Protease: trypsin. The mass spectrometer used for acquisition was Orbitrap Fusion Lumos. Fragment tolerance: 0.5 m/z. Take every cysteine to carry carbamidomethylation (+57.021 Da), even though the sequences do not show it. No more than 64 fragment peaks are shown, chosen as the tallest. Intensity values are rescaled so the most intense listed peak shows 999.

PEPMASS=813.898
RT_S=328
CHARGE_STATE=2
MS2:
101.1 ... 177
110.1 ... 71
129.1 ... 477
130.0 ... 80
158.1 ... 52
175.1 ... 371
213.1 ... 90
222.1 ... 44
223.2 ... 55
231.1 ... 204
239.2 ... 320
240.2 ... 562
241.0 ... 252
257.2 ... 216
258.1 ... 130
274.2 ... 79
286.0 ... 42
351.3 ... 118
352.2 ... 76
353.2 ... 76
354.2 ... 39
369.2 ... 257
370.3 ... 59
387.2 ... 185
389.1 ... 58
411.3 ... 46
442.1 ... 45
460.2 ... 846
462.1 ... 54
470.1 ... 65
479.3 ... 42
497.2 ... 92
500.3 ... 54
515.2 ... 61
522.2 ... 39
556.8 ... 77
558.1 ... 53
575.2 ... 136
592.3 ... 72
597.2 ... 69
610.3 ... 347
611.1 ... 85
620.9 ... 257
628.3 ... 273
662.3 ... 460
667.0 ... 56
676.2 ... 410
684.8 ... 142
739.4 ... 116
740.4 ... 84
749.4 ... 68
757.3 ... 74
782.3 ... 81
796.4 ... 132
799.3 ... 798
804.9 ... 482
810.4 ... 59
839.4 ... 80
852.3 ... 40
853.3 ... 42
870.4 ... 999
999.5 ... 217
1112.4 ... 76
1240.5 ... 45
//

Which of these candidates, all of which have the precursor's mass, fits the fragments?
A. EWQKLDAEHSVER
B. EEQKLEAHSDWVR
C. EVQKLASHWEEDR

The answer is B. Compare the matched b and y ions: 5 for A, 19 for B and 4 for C.

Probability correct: 99%
Assigned peaks: immonium H 110.1, y1-NH3 158.1, y1 175.1, a2 231.1, y2-NH3 257.2, y2 274.2, b3-H2O 369.2, b3-H2O iso1 370.3, b3 387.2, y3-H2O 442.1, y3 460.2, b4-H2O 497.2, y8++ 500.3, b4 515.2, y9++ 556.8, y4 575.2, b5-H2O 610.3, b5-H2O iso1 611.1, y10++ 620.9, b5 628.3, y5 662.3, y11++ 684.8, b6-H2O 739.4, y12++ 749.4, b6 757.3, y6-NH3 782.3, y6 799.3, prec-H2O++ 804.9, b7-H2O 810.4, y7-H2O 852.3, y7-NH3 853.3, y7 870.4, y8 999.5, y9 1112.4, y10 1240.5